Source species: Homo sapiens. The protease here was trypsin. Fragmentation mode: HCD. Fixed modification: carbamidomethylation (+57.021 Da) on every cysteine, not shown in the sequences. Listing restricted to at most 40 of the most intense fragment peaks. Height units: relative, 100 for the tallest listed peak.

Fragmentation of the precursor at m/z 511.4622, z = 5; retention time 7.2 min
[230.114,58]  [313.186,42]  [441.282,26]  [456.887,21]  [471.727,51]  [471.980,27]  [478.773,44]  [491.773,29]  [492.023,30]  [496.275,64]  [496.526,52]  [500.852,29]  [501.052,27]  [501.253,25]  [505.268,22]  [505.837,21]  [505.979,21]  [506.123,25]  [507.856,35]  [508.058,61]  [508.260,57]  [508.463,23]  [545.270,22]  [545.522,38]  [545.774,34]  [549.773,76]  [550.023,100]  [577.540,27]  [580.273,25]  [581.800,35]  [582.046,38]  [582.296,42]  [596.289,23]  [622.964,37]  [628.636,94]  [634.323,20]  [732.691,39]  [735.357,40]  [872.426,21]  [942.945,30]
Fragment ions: 634.323: y5 | 735.357: y6 +T | 872.426: y7 +H | 596.289: y14+++ | 628.636: y15+++ +P | 732.691: y18+++ +PSK | 230.114: b2 +TQ | 507.856: p-H2O^5 | 508.058: p-NH3^5 | 313.186: int(KPS) | 441.282: int(KPSK) | 508.260: p-NH3^5 iso1 | 508.463: p-NH3^5 iso2
Peptide call: TQKPSKPFHRSSHYHTSREDK (confidence 90%)
Modifications: none | Formula: C110H169N37O34 | Precursor error: +4.4 ppm | Share of listed intensity explained: 35% | Protein: Zinc finger CCHC domain-containing protein 7 (ZCCHC7, Q8N3Z6) | Location: 488-508 | Measured neutral mass: 2552.275 Da | Order not fixed by the main ion series: T1-Q2, P4-K6, F8-Y14, S17-K21